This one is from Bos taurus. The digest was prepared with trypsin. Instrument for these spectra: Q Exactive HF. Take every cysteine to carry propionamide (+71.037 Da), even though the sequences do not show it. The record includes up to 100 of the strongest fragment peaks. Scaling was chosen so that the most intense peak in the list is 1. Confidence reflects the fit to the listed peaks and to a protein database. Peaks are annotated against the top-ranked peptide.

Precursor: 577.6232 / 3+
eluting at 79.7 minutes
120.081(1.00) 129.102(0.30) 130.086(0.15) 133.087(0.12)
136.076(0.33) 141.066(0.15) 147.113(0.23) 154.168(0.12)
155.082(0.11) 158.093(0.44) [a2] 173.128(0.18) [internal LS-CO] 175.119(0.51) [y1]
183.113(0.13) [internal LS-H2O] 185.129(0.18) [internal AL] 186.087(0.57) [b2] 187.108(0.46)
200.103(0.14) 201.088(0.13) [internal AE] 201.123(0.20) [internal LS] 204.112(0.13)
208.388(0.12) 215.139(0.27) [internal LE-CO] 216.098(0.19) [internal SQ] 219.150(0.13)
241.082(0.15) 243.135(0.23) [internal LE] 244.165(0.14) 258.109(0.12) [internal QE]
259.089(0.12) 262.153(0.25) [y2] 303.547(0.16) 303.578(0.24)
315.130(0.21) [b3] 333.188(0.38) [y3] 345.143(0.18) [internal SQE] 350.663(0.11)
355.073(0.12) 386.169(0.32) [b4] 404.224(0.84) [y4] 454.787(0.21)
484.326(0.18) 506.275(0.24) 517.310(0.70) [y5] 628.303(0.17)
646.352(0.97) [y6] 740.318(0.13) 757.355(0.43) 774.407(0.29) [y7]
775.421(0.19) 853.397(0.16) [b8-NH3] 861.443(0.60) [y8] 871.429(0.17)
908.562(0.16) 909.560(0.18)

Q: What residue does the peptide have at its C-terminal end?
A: The residue is arginine (R).

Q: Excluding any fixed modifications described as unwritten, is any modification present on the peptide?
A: None.

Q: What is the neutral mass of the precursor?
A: (m/z − 1.00728) × 3 = 1729.848 Da.

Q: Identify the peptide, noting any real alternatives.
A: {"NAEALEELSQELAASR": 0.99}

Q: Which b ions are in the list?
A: b2, b3 and b4.